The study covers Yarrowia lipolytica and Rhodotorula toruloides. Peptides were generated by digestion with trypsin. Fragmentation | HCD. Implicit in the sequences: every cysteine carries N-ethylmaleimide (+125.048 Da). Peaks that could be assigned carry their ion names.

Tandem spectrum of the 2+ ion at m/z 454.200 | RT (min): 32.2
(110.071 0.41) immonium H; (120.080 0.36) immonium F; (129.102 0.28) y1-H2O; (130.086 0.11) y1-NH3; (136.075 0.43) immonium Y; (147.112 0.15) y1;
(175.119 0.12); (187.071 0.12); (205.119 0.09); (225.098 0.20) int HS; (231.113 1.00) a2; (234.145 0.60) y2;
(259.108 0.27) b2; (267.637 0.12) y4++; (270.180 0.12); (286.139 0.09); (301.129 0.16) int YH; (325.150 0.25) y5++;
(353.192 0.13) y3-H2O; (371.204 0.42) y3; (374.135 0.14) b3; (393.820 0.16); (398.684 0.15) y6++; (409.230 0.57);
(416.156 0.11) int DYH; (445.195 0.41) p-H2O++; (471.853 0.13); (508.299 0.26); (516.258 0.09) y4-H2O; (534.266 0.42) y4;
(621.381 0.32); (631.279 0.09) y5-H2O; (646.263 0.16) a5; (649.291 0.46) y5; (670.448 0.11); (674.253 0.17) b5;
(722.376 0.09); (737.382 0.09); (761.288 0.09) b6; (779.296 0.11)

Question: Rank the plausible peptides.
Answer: [Glu->pyro-Glu]-EFDYHSK
How sure: highly likely, 90%
Other contenders: none